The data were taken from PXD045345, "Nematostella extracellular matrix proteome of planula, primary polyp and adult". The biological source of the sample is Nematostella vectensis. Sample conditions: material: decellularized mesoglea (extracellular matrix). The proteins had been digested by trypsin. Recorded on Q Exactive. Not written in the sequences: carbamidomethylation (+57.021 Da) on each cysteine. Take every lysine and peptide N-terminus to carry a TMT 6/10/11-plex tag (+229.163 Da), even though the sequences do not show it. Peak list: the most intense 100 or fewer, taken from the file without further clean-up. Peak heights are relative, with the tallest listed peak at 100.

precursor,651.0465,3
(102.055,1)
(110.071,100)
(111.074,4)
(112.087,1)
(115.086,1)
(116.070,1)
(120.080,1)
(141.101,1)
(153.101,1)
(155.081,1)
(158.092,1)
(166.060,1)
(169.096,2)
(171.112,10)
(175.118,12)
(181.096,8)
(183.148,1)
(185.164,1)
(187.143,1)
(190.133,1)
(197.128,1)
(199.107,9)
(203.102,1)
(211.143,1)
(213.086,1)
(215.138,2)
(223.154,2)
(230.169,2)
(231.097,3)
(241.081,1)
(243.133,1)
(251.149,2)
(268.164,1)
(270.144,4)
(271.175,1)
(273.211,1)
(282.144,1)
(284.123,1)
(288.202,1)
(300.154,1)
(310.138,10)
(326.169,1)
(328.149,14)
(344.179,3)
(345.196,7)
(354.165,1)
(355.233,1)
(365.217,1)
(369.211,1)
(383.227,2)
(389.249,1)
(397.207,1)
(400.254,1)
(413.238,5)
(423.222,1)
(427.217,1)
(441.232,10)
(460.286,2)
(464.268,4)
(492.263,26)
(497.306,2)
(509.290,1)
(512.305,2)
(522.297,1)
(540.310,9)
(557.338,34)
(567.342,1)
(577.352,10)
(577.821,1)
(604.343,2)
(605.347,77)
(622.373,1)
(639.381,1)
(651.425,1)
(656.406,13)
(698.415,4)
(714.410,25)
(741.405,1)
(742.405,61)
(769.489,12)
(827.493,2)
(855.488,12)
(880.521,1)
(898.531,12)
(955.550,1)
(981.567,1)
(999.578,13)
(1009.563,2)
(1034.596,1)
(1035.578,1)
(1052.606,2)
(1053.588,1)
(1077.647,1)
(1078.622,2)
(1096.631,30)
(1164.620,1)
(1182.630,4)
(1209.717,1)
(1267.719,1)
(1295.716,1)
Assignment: DFLHLPTEIVPATLR
Reliability: confident
PTMs: only the fixed ones
Chemical formula: C88[13C]4H148N21[15N]O24
Monoisotopic mass: 1950.1141 Da
Precursor mass error: +1.8 ppm
Bonds covered: 14 of 14
Protein match: Plectin/eS10 N-terminal domain-containing protein (NEMVEDRAFT_v1g239161, A7RLM9)
Residues: 79-93
Taxon: Nematostella vectensis
Measured neutral mass: 1950.118 Da
Residues whose order the peaks leave open: none
Ions assigned: 102.06 immonium E, 110.07 immonium H, 111.07 immonium H+i, 112.09 immonium R-17, 120.08 immonium F, 141.10 internal-PA-28, 158.09 y1-17, 169.10 internal-PA, 171.11 internal-PT-28, 175.12 y1, 181.10 internal-PT-18, 183.15 internal-LP-28, 187.14 internal-TL-28, 197.13 internal-VP, 199.11 internal-PT, 203.10 internal-TE-28, 211.14 internal-LP, 213.09 internal-TE-18, 215.14 internal-TL, 223.15 internal-LH-28, 230.17 whole tag, 231.10 internal-TE, 243.13 internal-EI, 251.15 internal-LH, 268.16 internal-VPA, 270.14 internal-PAT, 271.18 y2-17, 288.20 y2, 310.14 internal-PTE-18, 326.17 internal-TEI-18, 328.15 internal-PTE, 344.18 internal-TEI, 345.20 b1, 369.21 internal-VPAT, 383.23 internal-PATL, 389.25 y3, 441.23 internal-LPTE, 460.29 y4, 464.27 a2, 492.26 b2, 540.31 y5-17, 557.34 y5, 577.35 a3, 605.35 b3, 639.38 y6-17, 656.41 y6, 714.41 a4, 742.41 b4, 769.49 y7, 827.49 a5, 855.49 b5, 880.52 y8-18, 898.53 y8, 981.57 y9-18, 999.58 y9, 1035.58 b7-18, 1053.59 b7, 1078.62 y10-18, 1096.63 y10, 1164.62 b8-18, 1182.63 b8, 1209.72 y11, 1267.72 a9, 1295.72 b9